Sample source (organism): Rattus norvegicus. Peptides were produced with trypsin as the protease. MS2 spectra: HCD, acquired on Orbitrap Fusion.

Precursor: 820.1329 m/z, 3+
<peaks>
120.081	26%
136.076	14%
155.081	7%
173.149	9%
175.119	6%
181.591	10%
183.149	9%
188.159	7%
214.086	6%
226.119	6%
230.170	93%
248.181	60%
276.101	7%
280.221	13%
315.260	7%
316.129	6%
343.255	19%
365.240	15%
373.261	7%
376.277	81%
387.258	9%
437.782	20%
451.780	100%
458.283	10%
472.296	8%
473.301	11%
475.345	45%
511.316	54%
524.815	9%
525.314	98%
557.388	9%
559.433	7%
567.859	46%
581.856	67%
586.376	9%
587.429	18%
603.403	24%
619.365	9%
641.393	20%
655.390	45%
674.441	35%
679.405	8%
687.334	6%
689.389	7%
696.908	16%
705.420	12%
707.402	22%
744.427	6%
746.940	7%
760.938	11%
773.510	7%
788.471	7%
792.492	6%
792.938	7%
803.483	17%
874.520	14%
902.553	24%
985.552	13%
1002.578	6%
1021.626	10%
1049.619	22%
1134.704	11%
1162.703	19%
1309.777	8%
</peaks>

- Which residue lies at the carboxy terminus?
  Lysine, K.

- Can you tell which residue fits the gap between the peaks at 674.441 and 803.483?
  The match is glutamate (E): gap 129.042, residue mass 129.043.

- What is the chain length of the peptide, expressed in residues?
  Number of residues: 14.

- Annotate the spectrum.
  376.277 [y(1)+] | 475.345 [y(2)+] | 603.403 [y(3)+] | 674.441 [y(4)+] | 803.483 [y(5)+] | 874.520 [y(6)+] | 1002.578 [y(7)+] | 587.429 [b(1)+] | 773.510 [b(2)+] | 387.258 [b(2)++] | 902.553 [b(3)+] | 451.780 [b(3)++] | 1049.619 [b(4)+] | 525.314 [b(4)++] | 1162.703 [b(5)+] | 581.856 [b(5)++] | 1309.777 [b(6)+] | 655.390 [b(6)++] | 792.938 [b(8)++] | 586.376 [y(3)-NH3+] | 985.552 [y(7)-NH3+] | 559.433 [a(1)+] | 1021.626 [a(4)+] | 1134.704 [a(5)+] | 276.101 [int(M[+15.9949]Q)] | 316.129 [int(WE)] | 120.081 [imm(F)] | 230.170 [whole tag]

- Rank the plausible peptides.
  [+229.1629]-K[+229.1629]WEFIFM[+15.9949]QAEAQVK[+229.1629]
Match confidence: confident